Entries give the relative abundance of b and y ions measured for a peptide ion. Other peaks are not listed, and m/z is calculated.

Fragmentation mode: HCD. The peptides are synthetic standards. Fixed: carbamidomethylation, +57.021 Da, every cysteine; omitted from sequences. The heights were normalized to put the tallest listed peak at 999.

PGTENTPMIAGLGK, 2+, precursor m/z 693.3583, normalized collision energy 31
147.11 999 y1
155.08 338 b2
204.13 260 y2
256.13 158 b3
317.22 113 y3
374.24 143 y4
385.17 183 b4
393.73 13 y8++
445.28 223 y5
499.21 28 b5
558.36 94 y6
565.80 12 y11++
600.26 192 b6
616.32 17 y12++
786.45 585 y8
828.36 70 b8
887.50 155 y9
1001.54 86 y10
1069.50 118 b11
1231.64 70 y12
1288.66 102 y13

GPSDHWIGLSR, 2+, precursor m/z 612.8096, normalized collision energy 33
155.08 149 b2
175.12 184 y1
242.11 55 b3
262.15 102 y2
357.14 95 b4
375.24 46 y3
432.26 570 y4
434.74 355 y7++
492.26 93 y8++
494.20 302 b5
535.77 85 y9++
545.34 730 y5
584.30 220 y10++
680.28 221 b6
731.42 999 y6
793.36 140 b7
850.38 43 b8
868.48 467 y7
963.47 60 b9
983.51 159 y8
1050.50 45 b10
1070.54 412 y9

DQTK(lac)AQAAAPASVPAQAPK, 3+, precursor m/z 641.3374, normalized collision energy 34
147.11 144 y1
244.09 55 b2
244.17 128 y2
306.18 80 y6++
308.65 31 b5++
315.20 69 y3
345.14 27 b3
372.68 128 b6++
408.20 246 b7++
443.26 46 y4
443.72 45 b8++
483.27 233 y10++
514.30 29 y5
518.79 13 y11++
545.26 67 b4
611.35 999 y6
616.29 90 b5
710.42 115 y7
744.35 150 b6
797.45 323 y8
815.39 238 b7
868.49 188 y9
886.43 103 b8
957.46 122 b9
965.54 621 y10
1036.58 66 y11
1107.62 16 y12

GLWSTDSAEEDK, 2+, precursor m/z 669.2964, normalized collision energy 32
147.11 416 y1
171.11 415 b2
262.14 432 y2
357.19 444 b3
447.69 11 y8++
520.22 244 y4
545.27 77 b5
584.24 112 y10++
591.26 220 y5
660.30 44 b6
678.29 374 y6
793.32 193 y7
894.37 453 y8
947.41 102 b9
981.40 999 y9
1167.48 259 y10

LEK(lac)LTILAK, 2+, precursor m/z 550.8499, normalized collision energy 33
147.11 393 y1
218.15 481 y2
243.13 392 b2
331.23 429 y3
429.79 141 y7++
442.28 493 b7++
443.25 507 b3
444.32 243 y4
545.37 723 y5
556.33 23 b4
657.38 115 b5
658.45 855 y6
770.47 59 b6
858.57 999 y7
987.61 395 y8

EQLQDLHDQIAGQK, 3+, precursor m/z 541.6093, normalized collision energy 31
138.09 38 y2++
147.11 868 y1
202.12 53 y4++
258.11 322 b2
275.17 120 y2
332.19 489 y3
371.19 260 b3
403.23 360 y4
448.73 583 y8++
505.27 951 y9++
516.31 122 y5
562.79 702 y10++
610.80 77 b10++
626.82 345 y11++
644.37 39 y6
683.36 737 y12++
759.40 645 y7
896.46 999 y8
979.45 12 b8
1009.54 18 y9
1124.57 135 y10

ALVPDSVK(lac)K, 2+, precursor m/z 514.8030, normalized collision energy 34
147.11 81 y1
185.13 716 b2
284.20 60 b3
347.23 253 y2
373.21 454 y6++
422.74 37 y7++
446.30 33 y3
533.33 158 y4
648.36 152 y5
745.41 999 y6
844.48 110 y7

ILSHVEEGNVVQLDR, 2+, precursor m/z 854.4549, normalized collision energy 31
175.12 512 y1
227.18 155 b2
290.15 194 y2
314.21 34 b3
403.23 76 y3
451.27 398 b4
531.29 112 y4
550.33 444 b5
629.33 31 y11++
630.36 228 y5
679.38 157 b6
697.85 404 y12++
729.43 78 y6
741.37 431 y13++
797.91 114 y14++
808.42 53 b7
843.47 126 y7
900.49 428 y8
979.48 56 b9
1029.53 442 y9
1078.55 71 b10
1158.57 999 y10
1177.62 54 b11
1257.64 524 y11
1305.68 18 b12
1394.70 51 y12
1481.73 34 y13
1533.79 8 b14

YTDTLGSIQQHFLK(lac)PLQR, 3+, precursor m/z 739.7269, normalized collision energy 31
175.12 999 y1
265.12 258 b2
303.18 73 y2
380.15 87 b3
416.26 19 y3
481.19 112 b4
513.31 884 y4
555.82 44 y8++
619.85 21 y9++
651.30 153 b6
683.88 59 y10++
713.43 183 y5
783.94 103 y12++
812.45 585 y13++
826.51 170 y6
851.41 32 b8
868.99 136 y14++
919.52 212 y15++
973.58 247 y7
977.03 397 y16++
1027.56 66 y17++
1110.64 170 y8
1238.70 130 y9
1366.76 100 y10
1391.66 16 b12
1479.84 19 y11
1623.90 6 y13

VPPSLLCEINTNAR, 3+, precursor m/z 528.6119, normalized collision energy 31
175.12 536 y1
197.13 347 b2
231.13 140 y4++
246.16 101 y2
294.18 570 b3
344.69 11 y6++
360.20 128 y3
381.21 149 b4
409.21 155 y7++
461.25 163 y4
489.23 19 y8++
494.30 184 b5
575.29 999 y5
607.38 260 b6
688.37 198 y6
694.35 116 y12++
742.88 81 y13++
767.41 41 b7
817.42 115 y7
896.45 112 b8
977.45 38 y8
1009.54 63 b9
1203.61 17 y10

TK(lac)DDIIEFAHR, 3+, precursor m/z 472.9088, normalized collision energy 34
156.59 60 y2++
175.12 746 y1
192.11 35 y3++
209.10 43 b3++
265.65 47 y4++
302.17 364 b2
312.18 201 y2
330.17 31 y5++
383.21 383 y3
386.71 23 y6++
417.20 160 b3
530.28 729 y4
532.22 568 b4
645.31 169 b5
659.33 999 y5
758.39 24 b6
772.41 254 y6
1000.52 26 y8

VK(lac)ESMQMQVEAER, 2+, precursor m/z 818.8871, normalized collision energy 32
175.12 999 y1
300.19 772 b2
304.16 37 y2
375.20 393 y3
429.23 310 b3
504.24 483 y4
516.27 303 b4
603.31 215 y5
731.37 326 y6
731.83 29 b12++
775.37 308 b6
862.41 422 y7
906.41 18 b7
990.47 235 y8
1121.51 117 y9
1208.54 855 y10
1337.58 688 y11

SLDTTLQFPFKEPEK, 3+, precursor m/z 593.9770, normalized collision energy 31
147.11 498 y1
187.11 39 y3++
201.12 999 b2
276.16 164 y2
316.15 250 b3
373.21 695 y3
389.21 79 y6++
417.20 81 b4
437.74 131 y7++
575.30 420 y9++
630.35 142 y5
631.84 73 y10++
682.37 260 y11++
704.36 20 b12++
732.89 318 y12++
759.39 22 b7
777.41 114 y6
790.40 549 y13++
874.47 758 y7
1003.51 22 b9
1021.54 446 y8
1149.59 258 y9
1150.58 102 b10
1262.68 97 y10
1363.73 15 y11

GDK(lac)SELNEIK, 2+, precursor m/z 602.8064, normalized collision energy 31
147.11 454 y1
173.06 185 b2
260.20 316 y2
295.13 10 b5++
373.17 568 b3
389.24 72 y3
460.20 70 b4
503.28 296 y4
516.78 195 y8++
589.25 40 b5
616.37 335 y5
702.33 31 b6
745.41 369 y6
832.44 999 y7
945.42 14 b8
1032.56 94 y8
1058.50 4 b9